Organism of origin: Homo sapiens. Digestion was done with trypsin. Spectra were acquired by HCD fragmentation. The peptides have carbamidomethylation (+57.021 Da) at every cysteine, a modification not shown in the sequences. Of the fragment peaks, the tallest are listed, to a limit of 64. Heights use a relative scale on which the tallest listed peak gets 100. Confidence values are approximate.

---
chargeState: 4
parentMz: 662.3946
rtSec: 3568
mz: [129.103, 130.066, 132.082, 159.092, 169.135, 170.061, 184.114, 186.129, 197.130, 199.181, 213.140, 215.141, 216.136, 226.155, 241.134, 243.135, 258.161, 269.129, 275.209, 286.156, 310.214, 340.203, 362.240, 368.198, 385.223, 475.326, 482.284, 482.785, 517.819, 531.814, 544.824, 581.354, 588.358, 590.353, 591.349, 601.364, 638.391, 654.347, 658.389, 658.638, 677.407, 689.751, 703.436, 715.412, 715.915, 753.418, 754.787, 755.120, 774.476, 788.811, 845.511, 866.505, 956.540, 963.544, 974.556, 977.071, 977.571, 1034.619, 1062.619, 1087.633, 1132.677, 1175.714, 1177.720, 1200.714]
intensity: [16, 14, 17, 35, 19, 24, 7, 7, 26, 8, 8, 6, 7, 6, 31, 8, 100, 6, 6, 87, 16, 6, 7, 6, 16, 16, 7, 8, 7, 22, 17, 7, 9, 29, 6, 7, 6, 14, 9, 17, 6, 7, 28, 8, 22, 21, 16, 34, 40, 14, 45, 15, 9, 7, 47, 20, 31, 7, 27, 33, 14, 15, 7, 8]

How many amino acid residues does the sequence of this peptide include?
The peptide is 24 residues long.

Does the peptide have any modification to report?
The answer is no.

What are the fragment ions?
129.103 y1-H2O | 159.092 W immonium | 169.135 internal VP-CO | 197.130 internal VP | 215.141 internal EL-CO | 216.136 internal SK | 226.155 internal PK | 243.135 internal EL | 258.161 a2 | 275.209 y2 | 286.156 b2 | 310.214 internal PVL | 362.240 y3 | 385.223 b3 | 475.326 y4 | 482.284 b4 | 581.354 b5 | 590.353 y5 | 654.347 internal PKGELE | 703.436 y6 | 715.412 b13-NH3++ | 754.787 y21+++ | 755.120 y21+++ iso1 | 774.476 y7 | 845.511 y8 | 956.540 y9-H2O | 974.556 y9 | 977.071 y18++ | 977.571 y18++ iso1 | 1087.633 y10 | 1200.714 y11

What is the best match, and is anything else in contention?
1) WVVPVLPKGELEVLLEAAIDLSKK (prob. 0.99)

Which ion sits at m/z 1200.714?
m/z 1200.714 is assigned as y11, that is, the last 11 residues (LLEAAIDLSKK), charge 1+.